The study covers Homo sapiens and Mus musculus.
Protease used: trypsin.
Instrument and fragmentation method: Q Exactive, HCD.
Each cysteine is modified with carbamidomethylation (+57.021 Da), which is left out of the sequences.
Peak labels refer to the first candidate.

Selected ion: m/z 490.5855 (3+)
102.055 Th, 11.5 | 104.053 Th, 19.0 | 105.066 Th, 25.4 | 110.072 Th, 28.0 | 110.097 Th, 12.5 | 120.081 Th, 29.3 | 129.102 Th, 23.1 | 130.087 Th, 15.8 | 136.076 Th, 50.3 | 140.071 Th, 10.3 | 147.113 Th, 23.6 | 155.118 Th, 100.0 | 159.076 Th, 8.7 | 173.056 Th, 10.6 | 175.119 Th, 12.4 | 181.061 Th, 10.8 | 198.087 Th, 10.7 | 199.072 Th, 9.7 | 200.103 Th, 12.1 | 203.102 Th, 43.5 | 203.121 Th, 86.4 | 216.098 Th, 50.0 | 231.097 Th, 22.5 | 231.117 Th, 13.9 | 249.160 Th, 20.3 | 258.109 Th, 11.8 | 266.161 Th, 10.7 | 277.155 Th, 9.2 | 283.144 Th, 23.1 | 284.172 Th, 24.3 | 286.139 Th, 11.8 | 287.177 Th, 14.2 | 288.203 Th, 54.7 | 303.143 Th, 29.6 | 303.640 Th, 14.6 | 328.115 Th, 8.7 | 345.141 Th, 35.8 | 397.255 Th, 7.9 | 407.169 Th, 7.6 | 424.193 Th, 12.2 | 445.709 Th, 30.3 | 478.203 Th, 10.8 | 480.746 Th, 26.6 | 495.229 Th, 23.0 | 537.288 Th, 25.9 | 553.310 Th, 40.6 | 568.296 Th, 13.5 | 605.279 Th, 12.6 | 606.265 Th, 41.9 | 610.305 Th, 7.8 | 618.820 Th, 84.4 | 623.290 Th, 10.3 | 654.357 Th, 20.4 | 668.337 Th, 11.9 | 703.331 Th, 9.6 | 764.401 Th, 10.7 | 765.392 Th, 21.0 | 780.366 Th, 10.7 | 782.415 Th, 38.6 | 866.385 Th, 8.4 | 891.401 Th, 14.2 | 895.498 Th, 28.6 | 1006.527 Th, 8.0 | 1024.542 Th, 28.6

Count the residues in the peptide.
Residue count: 12.

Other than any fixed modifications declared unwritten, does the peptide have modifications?
None.

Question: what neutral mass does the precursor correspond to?
1468.735 Da = 3 × (m/z − 1.00728).

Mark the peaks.
- 147.113: y1+ +K
- 284.172: y2+ +H
- 397.255: y3+ +L
- 654.357: y5+ +EQ
- 782.415: y6+ +Q
- 895.498: y7+ +I
- 1024.542: y8+ +E
- 231.117: b2+ +VM
- 129.102: y1-H2O+
- 130.087: y1-NH3+
- 266.161: y2-H2O+
- 764.401: y6-H2O+
- 765.392: y6-NH3+
- 1006.527: y8-H2O+
- 568.296: y9-NH3++
- 203.121: a2+
- 345.141: SQE internal
- 102.055: Imm-E
- 104.053: Imm-M
- 110.072: Imm-H

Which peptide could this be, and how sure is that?
VMSQEIQEQLHK (confidence 99%)

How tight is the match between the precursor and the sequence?
The computed m/z is 490.5854; the error is therefore +0.2 ppm.

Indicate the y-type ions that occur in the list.
y1, y2, y3, y5, y6, y7 and y8.

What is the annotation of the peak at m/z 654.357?
You are looking at y5+ at m/z 654.357, which corresponds to the last 5 residues (EQLHK), charge 1+.